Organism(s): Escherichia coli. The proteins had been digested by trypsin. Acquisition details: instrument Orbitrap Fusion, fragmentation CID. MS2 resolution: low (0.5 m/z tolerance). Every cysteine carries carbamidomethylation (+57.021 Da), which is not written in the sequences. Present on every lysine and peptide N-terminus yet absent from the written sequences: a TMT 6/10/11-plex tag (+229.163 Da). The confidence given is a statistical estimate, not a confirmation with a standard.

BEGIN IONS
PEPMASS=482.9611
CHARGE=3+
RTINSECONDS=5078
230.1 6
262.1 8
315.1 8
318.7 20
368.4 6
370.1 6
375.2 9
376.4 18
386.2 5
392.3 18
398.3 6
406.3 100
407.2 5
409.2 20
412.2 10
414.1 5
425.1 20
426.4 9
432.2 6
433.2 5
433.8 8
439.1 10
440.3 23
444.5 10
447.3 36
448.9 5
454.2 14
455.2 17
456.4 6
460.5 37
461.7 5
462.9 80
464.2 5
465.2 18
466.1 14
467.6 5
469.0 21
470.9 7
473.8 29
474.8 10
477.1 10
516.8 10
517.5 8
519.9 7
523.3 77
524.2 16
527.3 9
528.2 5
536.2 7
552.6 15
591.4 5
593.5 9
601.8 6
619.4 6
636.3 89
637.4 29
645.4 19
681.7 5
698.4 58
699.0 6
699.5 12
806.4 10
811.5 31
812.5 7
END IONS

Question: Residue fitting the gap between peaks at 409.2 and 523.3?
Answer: The spacing comes out at 114.1. That corresponds to asparagine (N), residue mass 114.0.

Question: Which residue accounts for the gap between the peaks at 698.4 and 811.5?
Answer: The observed gap, 113.1, agrees with the residue mass of leucine or isoleucine (L/I), 113.1.

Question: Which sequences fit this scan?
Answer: {"IIAGNIINFSR": "99%"}

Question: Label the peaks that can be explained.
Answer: b6(2+) (406.3), y5 (636.3), b7(2+) (462.9), y4 (523.3), b5 (698.4), y8(2+) (460.5), b6 (811.5), y5+i (637.4), y3 (409.2), y5(2+) (318.7), y4+i (524.2), precursor-H2O(3+) (477.1), b9(2+) (593.5), b3 (527.3), y6(2+) (375.2), y2 or y4(2+) (262.1), b6+i (812.5), b8(2+) (519.9), b2 (456.4), y7(2+) (432.2)

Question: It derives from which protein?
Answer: Small-conductance mechanosensitive channel (mscS, P0C0S2), residues 170 to 180.

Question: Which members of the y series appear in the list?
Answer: y3, y4, y5, y6, y7 and y8.

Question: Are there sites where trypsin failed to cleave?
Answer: Zero.

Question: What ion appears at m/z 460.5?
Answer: You are looking at y8(2+) at m/z 460.5, which corresponds to the last 8 residues (GNIINFSR), charge 2+.